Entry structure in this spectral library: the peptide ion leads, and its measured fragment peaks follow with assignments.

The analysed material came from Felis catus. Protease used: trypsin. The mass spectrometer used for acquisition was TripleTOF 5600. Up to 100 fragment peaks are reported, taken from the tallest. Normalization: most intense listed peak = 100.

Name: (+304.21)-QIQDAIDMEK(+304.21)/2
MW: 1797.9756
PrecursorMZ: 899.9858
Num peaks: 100
139.09 10
141.09 11
143.11 7
145.11 8
147.11 17
149.12 11
157.10 4
163.10 4
186.10 5
201.18 22
203.18 28
205.19 17
219.19 20
221.19 20
223.20 18
305.20 15
305.22 9
317.20 8
322.23 6
340.15 5
344.16 5
357.18 5 internal IQD
388.25 6
405.27 14
406.26 9
432.27 6
433.27 100 b1
433.29 9
451.30 10
451.32 29 y1
451.35 4
518.34 6
518.37 7 a2
525.22 5
546.35 35 b2
548.36 4
562.35 7 y2-H2O
563.28 5
580.36 12 y2
674.41 22 b3
711.38 19
711.40 20 y3
711.42 9
715.37 5
789.41 9
789.44 45 b4
790.42 9
826.41 20
826.44 9 y4
860.47 16 b5
860.49 19
861.45 8
886.51 5
890.99 11 prec-H2O^2+
891.47 10 prec-NH3^2+
939.49 10
939.54 5
945.55 8
955.54 4 b6-H2O
973.53 14
973.56 15 b6
973.60 8
990.59 5
1010.51 22
1010.56 12 y6
1010.59 10
1049.48 5
1088.56 10
1088.59 33 b7
1088.62 20
1088.66 5
1125.55 5
1125.59 14 y7
1125.61 11
1219.61 7 b8
1220.66 5
1235.63 12 y8-H2O
1253.60 10
1253.64 11 y8
1253.67 13
1263.63 12
1330.63 8
1348.61 5
1348.68 12 b9
1349.63 9
1349.72 7 y9-NH3
1365.69 26
1366.65 9
1366.72 17 y9
1366.77 11
1476.78 15
1476.82 10
1477.69 11
1477.75 7
1494.72 36
1494.75 45
1494.79 58
1494.83 15
1494.87 9
1800.81 5
Chance of being right: 99%

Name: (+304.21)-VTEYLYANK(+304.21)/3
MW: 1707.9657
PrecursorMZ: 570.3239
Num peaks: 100
130.06 5
136.08 100 Y immonium
139.08 9
141.09 8
141.10 4
143.10 7
143.11 7
145.11 17
147.11 11
149.11 9
153.11 9
157.10 5
158.09 5
159.10 6
160.09 5
163.09 5
171.06 5
175.12 5
183.15 8
186.13 5
199.10 5
201.18 33
203.18 13
205.19 16
207.11 10
211.14 6
215.12 5
217.14 5
219.19 25
221.19 6
223.20 8
223.21 5
226.12 6
227.10 7
231.11 5
249.16 5
305.21 20
310.21 6
330.15 6
343.21 9
355.17 5
362.22 7
362.23 14
374.22 6
374.23 12
376.28 7 a1
388.27 7
404.27 37 b1
404.30 11
406.26 7
418.29 4
420.24 11
434.26 6
450.32 5
451.31 46 y1
452.33 6
461.30 8
475.32 5
480.27 9
487.31 17
487.33 12 b2-H2O
491.27 7
498.19 6
505.31 9
505.33 6 b2
522.27 6
533.33 8
548.32 8
548.36 5
562.34 8
565.33 5
565.36 19 y2
576.35 5
590.34 6
598.38 7
601.34 4
611.25 5
611.28 8
616.33 8
616.36 11 b3-H2O
632.40 6
634.34 14
634.37 42 b3
636.40 16 y3
718.39 14
722.37 6
734.36 11
736.40 7
769.44 20 a4
781.41 7
797.44 38 b4
797.48 6
798.42 6
799.46 13 y4
806.47 7
882.54 5
905.55 8
910.50 6
910.52 10 b5
960.53 5
Chance of being right: 99%